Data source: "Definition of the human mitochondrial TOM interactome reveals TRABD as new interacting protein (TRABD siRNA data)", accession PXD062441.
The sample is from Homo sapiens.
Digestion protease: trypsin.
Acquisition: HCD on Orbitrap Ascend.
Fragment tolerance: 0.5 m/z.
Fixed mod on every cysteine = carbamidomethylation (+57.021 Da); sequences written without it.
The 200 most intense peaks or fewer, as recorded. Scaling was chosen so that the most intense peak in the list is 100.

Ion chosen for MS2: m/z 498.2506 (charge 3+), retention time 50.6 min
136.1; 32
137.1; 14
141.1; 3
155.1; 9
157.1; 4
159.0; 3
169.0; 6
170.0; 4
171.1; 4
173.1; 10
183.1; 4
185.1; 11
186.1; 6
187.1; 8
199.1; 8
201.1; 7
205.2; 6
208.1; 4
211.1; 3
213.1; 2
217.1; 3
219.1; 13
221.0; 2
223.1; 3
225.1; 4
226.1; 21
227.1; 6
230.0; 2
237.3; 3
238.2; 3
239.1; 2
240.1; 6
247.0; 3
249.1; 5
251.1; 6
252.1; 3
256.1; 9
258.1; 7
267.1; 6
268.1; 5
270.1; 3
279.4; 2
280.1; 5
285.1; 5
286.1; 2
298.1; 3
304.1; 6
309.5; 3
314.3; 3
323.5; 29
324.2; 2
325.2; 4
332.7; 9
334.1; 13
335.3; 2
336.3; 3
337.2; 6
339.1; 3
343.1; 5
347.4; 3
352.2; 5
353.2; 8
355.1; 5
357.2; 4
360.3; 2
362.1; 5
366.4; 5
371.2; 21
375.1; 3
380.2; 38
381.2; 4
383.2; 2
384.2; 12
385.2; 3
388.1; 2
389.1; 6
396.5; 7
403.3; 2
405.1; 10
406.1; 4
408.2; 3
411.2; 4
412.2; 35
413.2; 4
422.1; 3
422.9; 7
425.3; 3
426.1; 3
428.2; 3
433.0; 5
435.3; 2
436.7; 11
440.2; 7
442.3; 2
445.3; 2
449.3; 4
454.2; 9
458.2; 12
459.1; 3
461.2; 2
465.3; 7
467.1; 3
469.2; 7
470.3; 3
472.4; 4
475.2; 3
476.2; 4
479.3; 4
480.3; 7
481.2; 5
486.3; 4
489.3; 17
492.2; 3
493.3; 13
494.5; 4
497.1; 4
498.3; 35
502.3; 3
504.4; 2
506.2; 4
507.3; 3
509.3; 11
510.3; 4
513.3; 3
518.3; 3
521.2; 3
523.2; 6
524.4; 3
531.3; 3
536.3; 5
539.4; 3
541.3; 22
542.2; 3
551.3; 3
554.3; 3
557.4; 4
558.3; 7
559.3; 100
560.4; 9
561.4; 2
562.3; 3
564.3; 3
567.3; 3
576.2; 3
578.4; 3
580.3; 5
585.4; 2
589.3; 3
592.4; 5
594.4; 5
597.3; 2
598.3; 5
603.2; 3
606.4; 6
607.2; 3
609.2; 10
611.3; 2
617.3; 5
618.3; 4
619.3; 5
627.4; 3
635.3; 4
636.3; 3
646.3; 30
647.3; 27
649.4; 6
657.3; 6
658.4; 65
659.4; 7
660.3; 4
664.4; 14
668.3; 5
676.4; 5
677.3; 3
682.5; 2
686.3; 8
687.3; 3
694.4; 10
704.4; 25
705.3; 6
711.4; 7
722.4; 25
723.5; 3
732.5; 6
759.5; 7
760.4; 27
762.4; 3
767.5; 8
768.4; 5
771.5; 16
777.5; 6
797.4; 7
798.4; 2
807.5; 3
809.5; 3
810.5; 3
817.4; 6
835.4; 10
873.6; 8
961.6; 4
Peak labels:
136.1 Imm-Y
155.1 y1
185.1 b2
226.1 y2
256.1 b3
412.2 y4
413.2 y4 13C
458.2 b5
459.1 b5 13C
509.3 y9-H2O^2+
541.3 b6-H2O or b10^2+
559.3 y5
560.4 y5 13C
658.4 y6
659.4 y6 13C
694.4 y13-H2O^2+ or a7
704.4 b7-H2O
705.3 b7-H2O 13C
722.4 b7
723.5 b7 13C
771.5 y7
835.4 b8
Match: SPASDTYIVFGEAK[Label:13C(6)15N(2)]
Confidence: high
Formula: C61[13C]6H101N13[15N]2O23
Calculated monoisotopic mass: 1491.7337 Da
Share of listed intensity explained: 31%
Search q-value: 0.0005
Source protein: Nascent polypeptide-associated complex subunit alpha (NACA, Q13765)
Location: 114-127
Species: Homo sapiens
Neutral mass: 1491.730 Da